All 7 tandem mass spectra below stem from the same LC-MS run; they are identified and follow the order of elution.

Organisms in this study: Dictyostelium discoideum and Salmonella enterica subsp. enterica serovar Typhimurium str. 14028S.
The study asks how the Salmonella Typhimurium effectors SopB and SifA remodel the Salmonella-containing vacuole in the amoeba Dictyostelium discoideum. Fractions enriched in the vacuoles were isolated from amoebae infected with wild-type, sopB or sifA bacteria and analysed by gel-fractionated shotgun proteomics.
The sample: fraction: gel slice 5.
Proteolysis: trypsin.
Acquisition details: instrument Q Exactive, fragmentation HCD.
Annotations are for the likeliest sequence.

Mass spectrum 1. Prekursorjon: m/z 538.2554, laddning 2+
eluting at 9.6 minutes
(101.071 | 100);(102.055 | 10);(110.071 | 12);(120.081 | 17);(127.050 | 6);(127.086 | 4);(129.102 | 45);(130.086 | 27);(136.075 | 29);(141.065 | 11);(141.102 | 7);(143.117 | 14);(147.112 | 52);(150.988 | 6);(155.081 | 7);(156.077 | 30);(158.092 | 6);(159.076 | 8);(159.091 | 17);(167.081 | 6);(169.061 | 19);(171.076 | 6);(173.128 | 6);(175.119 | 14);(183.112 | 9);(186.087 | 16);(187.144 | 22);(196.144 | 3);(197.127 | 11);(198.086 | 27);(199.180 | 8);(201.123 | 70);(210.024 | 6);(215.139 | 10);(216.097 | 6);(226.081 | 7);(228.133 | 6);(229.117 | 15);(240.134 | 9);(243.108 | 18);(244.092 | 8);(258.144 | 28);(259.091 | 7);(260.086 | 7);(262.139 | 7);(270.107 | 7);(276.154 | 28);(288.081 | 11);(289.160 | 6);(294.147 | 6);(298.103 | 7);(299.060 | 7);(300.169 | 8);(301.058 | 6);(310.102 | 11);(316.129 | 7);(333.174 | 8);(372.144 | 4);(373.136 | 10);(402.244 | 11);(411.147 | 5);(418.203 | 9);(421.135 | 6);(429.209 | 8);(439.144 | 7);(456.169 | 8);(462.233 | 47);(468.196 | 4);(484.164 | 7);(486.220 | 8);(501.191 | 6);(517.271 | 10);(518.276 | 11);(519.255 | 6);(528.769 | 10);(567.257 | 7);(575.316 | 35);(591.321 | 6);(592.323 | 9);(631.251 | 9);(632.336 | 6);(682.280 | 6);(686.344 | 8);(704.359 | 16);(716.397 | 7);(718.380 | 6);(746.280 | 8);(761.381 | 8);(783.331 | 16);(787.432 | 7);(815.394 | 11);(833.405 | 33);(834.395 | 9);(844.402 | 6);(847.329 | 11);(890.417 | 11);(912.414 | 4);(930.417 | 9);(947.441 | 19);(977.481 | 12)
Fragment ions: y1 at 147.112; y2 at 276.154; y3 at 462.233; y4 at 575.316; y5 at 704.359; y6 at 833.405; y7 at 947.441; b2 at 243.108; b4 at 501.191; y1-H2O at 129.102; y1-NH3 at 130.086; y2-H2O at 258.144; y5-H2O at 686.344; y6-H2O at 815.394; y7-NH3 at 930.417; b2-NH3 at 226.081; b4-NH3 at 484.164; b6-NH3 at 783.331; a1 at 101.071; int NEE at 373.136; int ELW at 429.209; int NEEL at 486.220; Imm-E at 102.055; Imm-W at 159.091
Interpretation: [+57.0215]-ANEELWEK
How sure: 0.85
Molecular formula: C47H70N12O17; Precursor error: -1.8 ppm; Share of listed intensity explained: 42%; Bonds covered: 7 of 7; From protein: Major vault protein alpha (mvpA, P34118); Order not shown by the fragments: none

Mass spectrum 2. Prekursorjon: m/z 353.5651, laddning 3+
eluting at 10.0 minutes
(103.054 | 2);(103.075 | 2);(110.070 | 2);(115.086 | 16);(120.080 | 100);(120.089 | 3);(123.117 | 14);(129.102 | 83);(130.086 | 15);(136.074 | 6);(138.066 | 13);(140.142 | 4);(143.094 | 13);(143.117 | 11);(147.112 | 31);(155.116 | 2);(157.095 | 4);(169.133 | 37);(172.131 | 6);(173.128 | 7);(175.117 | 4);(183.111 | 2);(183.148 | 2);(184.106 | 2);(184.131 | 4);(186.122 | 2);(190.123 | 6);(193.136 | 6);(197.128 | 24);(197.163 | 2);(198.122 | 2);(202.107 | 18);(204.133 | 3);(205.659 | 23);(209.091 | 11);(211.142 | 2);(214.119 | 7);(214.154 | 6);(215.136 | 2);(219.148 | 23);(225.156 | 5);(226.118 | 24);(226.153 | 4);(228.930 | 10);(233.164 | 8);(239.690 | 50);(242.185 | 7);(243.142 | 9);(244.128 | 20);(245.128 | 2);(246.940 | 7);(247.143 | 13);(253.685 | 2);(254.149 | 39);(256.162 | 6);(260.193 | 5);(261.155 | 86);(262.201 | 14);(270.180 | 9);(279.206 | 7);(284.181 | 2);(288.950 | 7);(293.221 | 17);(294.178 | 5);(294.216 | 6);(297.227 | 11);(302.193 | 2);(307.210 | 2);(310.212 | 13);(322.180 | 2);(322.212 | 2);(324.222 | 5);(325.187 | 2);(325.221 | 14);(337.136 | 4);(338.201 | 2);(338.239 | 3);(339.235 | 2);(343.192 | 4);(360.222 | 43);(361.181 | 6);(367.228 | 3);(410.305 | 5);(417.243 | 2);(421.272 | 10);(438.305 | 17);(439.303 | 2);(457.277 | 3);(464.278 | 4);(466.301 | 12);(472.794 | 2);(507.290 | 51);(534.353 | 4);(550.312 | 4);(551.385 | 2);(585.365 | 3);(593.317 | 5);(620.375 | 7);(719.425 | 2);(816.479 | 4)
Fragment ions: y1 at 147.112; y2 at 261.155; y3 at 360.222; y4 at 507.290; y4 2+ at 254.149; y5 at 620.375; y8 2+ at 472.794; b2 at 242.185; b3 at 339.235; b4 at 438.305; b5 at 551.385; y1-H2O at 129.102; y1-NH3 at 130.086; y2-H2O at 243.142; y2-NH3 at 244.128; y3-NH3 at 343.192; b2-NH3 at 225.156; b3-NH3 at 322.212; b4-NH3 2+ at 211.142; int PVL at 310.212; int KPV at 325.221; int PVLF at 457.277; Imm-F at 120.080
Interpretation: IKPVLFVNK selected as M+1
How sure: 0.99
Molecular formula: C52H88N12O11; Share of listed intensity explained: 49%; Bonds covered: 8 of 8; Order not shown by the fragments: none

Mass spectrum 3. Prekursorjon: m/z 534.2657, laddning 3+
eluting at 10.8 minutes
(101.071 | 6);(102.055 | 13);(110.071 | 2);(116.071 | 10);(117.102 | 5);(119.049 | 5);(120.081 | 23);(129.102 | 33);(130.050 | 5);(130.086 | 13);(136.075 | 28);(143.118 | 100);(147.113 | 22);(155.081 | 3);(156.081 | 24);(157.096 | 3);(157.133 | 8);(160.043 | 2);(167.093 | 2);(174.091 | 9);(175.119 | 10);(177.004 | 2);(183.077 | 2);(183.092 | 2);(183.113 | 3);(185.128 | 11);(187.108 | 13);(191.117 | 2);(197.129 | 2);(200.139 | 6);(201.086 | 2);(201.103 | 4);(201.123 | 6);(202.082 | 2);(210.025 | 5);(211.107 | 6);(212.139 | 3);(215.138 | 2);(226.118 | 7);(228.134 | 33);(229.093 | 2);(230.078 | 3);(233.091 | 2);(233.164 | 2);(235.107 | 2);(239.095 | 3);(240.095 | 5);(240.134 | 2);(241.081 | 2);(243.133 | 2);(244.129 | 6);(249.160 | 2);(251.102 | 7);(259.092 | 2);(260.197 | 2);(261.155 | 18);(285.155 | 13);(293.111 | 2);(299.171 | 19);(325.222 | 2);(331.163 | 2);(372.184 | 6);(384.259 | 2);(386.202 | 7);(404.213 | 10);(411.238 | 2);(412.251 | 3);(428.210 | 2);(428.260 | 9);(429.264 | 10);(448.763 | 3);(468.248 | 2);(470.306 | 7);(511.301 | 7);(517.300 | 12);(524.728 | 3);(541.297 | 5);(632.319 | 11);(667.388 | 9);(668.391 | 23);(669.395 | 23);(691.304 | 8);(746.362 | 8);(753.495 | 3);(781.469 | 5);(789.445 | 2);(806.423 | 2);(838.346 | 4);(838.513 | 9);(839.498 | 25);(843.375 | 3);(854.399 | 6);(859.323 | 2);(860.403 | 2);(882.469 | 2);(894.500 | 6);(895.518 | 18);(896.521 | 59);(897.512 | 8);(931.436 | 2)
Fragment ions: y1 at 147.113; y2 at 261.155; y3 at 404.213; y4 at 517.300; y5 at 632.319; y6 at 746.362; y7 at 860.403; y8 at 931.436; b2 at 228.134; b3 at 299.171; b4 at 412.251; b5 at 541.297; y1-H2O at 129.102; y1-NH3 at 130.086; y2-NH3 at 244.129; y3-H2O at 386.202; y7-NH3 at 843.375; b2-NH3 at 211.107; a2 at 200.139; a4 at 384.259; Imm-Q at 101.071; Imm-E at 102.055
Interpretation: VQALEEANNDLE[+14.0157]NK
How sure: 0.90
Molecular formula: C66H109N19O27; Precursor error: +0.8 ppm; Share of listed intensity explained: 28%; Bonds covered: 12 of 13; From protein: Keratin, type I cytoskeletal 9 (KRT9, P35527); Order not shown by the fragments: V1-Q2

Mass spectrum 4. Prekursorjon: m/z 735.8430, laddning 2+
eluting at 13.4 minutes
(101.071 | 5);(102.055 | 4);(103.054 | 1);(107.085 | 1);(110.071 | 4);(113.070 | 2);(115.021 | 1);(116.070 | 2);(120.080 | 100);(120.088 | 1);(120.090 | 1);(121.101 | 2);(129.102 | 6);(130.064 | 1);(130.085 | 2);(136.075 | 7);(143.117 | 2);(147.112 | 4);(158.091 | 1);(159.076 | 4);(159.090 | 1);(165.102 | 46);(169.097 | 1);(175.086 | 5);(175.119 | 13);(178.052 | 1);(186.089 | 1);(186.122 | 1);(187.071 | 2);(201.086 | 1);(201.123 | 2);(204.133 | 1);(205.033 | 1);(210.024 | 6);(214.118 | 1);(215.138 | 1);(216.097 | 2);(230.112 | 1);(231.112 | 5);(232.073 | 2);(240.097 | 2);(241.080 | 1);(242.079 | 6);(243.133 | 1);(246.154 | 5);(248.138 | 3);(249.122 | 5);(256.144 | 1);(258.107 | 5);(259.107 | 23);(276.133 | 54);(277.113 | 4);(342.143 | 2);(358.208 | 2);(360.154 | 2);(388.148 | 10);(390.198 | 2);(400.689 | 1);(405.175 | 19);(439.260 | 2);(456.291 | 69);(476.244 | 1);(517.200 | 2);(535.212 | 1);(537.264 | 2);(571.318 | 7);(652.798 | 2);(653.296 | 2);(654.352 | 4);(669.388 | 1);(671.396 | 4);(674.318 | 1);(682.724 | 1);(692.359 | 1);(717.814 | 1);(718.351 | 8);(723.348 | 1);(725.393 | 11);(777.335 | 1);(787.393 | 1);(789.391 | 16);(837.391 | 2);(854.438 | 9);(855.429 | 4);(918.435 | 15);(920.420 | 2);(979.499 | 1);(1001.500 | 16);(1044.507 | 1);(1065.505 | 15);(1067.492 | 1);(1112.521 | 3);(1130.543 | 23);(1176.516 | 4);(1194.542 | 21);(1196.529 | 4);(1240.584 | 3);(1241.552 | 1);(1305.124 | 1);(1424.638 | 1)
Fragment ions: y1 at 175.119; y2 at 246.154; y4 at 456.291; y5 at 571.318; y6 at 718.351; y7 at 789.391; y8 at 918.435; y9 at 1065.505; y10 at 1194.542; b2 at 276.133; b3 at 405.175; y1-NH3 at 158.091; y4-NH3 at 439.260; y6-CH4SO at 654.352; y7-CH4SO at 725.393; y8-CH4SO at 854.438; y9-CH4SO at 1001.500; y10-CH4SO at 1130.543; y11-H2O 2+ at 652.798; y11-NH3 2+ at 653.296; b2-NH3 at 259.107; b3-NH3 at 388.148; b4-NH3 at 535.212; a2 at 248.138; int EA at 201.086; int QE-CO at 230.112; int QE-H2O at 240.097; int QE at 258.107; Imm-Q at 101.071; Imm-E at 102.055; Imm-F at 120.080
Interpretation: FQEFEAM[+15.9949]DPIAR selected as M+1
How sure: 0.99
Molecular formula: C65H96N16O21S; Share of listed intensity explained: 70%; Bonds covered: 9 of 11; From protein: Cortexillin-1 (ctxA, Q54HG2); Order not shown by the fragments: F1-Q2, P9-I10

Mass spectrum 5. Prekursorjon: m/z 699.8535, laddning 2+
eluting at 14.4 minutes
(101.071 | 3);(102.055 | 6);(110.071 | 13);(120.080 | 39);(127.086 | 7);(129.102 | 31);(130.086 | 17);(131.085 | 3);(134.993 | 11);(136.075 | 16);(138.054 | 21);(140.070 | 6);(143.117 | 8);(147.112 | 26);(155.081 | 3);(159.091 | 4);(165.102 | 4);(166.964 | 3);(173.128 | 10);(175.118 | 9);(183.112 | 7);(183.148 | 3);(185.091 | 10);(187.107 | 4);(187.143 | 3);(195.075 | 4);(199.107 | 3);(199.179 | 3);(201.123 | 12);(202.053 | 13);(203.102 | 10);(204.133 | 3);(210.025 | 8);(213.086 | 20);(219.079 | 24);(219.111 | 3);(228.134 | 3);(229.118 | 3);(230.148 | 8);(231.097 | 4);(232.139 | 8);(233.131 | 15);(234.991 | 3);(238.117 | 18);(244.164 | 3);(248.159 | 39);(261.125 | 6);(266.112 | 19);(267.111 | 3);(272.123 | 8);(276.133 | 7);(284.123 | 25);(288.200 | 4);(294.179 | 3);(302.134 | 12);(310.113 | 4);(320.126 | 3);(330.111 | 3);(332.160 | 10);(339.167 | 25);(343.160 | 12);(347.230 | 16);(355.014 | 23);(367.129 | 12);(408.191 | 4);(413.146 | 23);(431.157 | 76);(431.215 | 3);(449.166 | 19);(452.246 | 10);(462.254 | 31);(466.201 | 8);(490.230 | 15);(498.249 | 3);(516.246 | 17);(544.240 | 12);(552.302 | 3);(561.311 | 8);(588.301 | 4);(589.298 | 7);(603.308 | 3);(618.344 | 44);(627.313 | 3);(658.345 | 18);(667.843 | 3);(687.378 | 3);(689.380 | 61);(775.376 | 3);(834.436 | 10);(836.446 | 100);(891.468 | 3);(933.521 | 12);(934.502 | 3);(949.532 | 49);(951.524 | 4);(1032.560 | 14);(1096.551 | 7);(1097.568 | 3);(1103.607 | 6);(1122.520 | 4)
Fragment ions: y1 at 147.112; y2 at 248.159; y3 at 347.230; y4 at 462.254; y6 at 618.344; y7 at 689.380; y8 at 836.446; y9 at 949.532; b2 at 231.097; b3 at 302.134; b4 at 449.166; y1-H2O at 129.102; y1-NH3 at 130.086; y2-H2O at 230.148; y11-CH4SO at 1103.607; b2-H2O at 213.086; b3-H2O at 284.123; b4-H2O at 431.157; b5-H2O at 544.240; a1 at 102.055; a2 at 203.102; int VT-CO at 173.128; int VT-H2O at 183.112; int VT at 201.123; int AM[+15.9949] at 219.079; int FA at 219.111; int AGV at 228.134; int M[+15.9949]I-CO at 233.131; int M[+15.9949]I at 261.125; int GVD at 272.123; int FAG at 276.133; int TAM[+15.9949] at 320.126; int AM[+15.9949]I at 332.160; int AGVD at 343.160; int M[+15.9949]IF at 408.191; Imm-F at 120.080
Interpretation: ETAM[+15.9949]IFAGVDVTK selected as M+1
How sure: 0.99
Molecular formula: C61H100N14O21S; Share of listed intensity explained: 61%; Bonds covered: 10 of 12; From protein: Succinate dehydrogenase [ubiquinone] flavoprotein subunit, mitochondrial (sdhA, Q9U3X4); Order not shown by the fragments: E1-T2, G8-V9

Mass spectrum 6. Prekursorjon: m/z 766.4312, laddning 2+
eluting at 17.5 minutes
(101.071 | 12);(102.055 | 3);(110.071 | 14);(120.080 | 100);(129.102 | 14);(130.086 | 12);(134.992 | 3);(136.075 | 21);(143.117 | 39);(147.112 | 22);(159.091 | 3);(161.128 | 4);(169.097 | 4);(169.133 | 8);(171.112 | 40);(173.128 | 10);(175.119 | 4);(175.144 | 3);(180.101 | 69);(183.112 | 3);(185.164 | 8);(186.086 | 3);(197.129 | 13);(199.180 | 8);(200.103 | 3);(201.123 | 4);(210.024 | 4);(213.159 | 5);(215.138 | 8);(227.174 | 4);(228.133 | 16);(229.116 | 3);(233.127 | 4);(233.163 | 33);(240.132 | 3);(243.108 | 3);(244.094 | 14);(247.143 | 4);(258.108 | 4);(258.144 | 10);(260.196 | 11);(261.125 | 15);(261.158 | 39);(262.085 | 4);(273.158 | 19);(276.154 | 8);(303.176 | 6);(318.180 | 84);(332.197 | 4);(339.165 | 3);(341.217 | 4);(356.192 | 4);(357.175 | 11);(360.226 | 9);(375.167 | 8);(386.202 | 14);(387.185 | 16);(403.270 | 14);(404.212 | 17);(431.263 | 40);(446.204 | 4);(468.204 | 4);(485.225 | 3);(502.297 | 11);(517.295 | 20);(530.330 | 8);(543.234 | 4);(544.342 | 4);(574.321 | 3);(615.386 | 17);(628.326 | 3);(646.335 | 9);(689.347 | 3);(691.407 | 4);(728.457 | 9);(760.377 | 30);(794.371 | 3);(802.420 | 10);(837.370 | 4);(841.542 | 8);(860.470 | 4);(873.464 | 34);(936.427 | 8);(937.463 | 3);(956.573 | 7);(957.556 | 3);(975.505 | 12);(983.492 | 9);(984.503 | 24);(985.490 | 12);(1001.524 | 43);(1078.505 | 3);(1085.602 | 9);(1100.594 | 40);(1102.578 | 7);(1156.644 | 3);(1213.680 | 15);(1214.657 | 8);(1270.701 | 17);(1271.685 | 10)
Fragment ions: y1 at 147.112; y2 at 276.154; y3 at 404.212; y4 at 517.295; y5 at 646.335; y6 at 760.377; y7 at 873.464; y8 at 1001.524; y9 at 1100.594; y10 at 1213.680; b2 at 171.112; b3 at 318.180; b4 at 431.263; b5 at 530.330; y1-H2O at 129.102; y1-NH3 at 130.086; y2-H2O at 258.144; y3-H2O at 386.202; y3-NH3 at 387.185; y5-H2O at 628.326; y8-NH3 at 984.503; a2 at 143.117; a4 at 403.270; int LV-CO at 185.164; int LV at 213.159; int VQ at 228.133; int FL-CO at 233.163; int NE at 244.094; int VF at 247.143; int QE at 258.108; int FL at 261.158; int LNE-H2O at 339.165; int LVQ at 341.217; int QLN at 356.192; int LNE at 357.175; int VFL at 360.226; Imm-Q at 101.071; Imm-E at 102.055; Imm-F at 120.080
Interpretation: AVFLVQLNEIQEK selected as M+1
How sure: 0.99
Molecular formula: C70H115N17O21; Share of listed intensity explained: 63%; Bonds covered: 11 of 12; From protein: Myb domain-containing protein (DDB_G0278179, Q54YL9); Order not shown by the fragments: A1-V2

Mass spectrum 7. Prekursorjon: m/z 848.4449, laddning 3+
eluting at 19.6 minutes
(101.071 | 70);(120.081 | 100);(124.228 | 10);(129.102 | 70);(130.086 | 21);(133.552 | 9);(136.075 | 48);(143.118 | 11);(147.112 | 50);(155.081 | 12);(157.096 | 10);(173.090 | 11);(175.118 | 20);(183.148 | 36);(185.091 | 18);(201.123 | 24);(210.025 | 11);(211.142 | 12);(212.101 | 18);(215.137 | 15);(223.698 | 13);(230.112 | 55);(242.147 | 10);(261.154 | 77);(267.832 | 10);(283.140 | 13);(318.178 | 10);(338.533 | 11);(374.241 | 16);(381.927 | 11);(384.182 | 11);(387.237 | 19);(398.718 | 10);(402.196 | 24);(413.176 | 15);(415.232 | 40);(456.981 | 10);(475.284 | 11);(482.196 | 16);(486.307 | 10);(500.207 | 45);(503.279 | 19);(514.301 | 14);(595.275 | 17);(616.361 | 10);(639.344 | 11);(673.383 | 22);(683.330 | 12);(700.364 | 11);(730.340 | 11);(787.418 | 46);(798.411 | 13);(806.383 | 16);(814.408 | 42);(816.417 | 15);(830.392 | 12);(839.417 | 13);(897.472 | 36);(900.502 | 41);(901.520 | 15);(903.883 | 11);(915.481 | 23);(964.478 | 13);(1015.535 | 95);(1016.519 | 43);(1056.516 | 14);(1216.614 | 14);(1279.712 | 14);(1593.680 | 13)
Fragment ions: y1 at 147.112; y2 at 261.154; y3 at 374.241; y4 at 503.279; y5 at 616.361; y6 at 673.383; y7 at 787.418; y8 at 900.502; y9 at 1015.535; y15 2+ at 814.408; b2 at 173.090; b4 at 402.196; b8 at 816.417; b9 at 915.481; y1-H2O at 129.102; y1-NH3 at 130.086; b2-H2O at 155.081; b3-H2O at 283.140; b4-H2O at 384.182; b8-H2O at 798.411; b9-H2O at 897.472; int PS-CO at 157.096; int PI-CO at 183.148; int PS at 185.091; int SI at 201.123; int PI at 211.142; int TQ-H2O at 212.101; int TQ at 230.112; int IGF at 318.178; int PSNN at 413.176; int PIGF at 415.232; int PSNNS at 500.207; int PIGFV at 514.301; Imm-Q at 101.071; Imm-F at 120.081
Interpretation: ATQTPIGFVPSNNSIDLNGLEINK selected as M+1
How sure: 0.99
Molecular formula: C111H180N30O38; Share of listed intensity explained: 70%; Bonds covered: 13 of 23; From protein: Phosphoenolpyruvate carboxykinase [GTP], mitochondrial (pck2, Q869Z4); Order not shown by the fragments: A1-T2, Q3-T4, P5-F8, P10-I15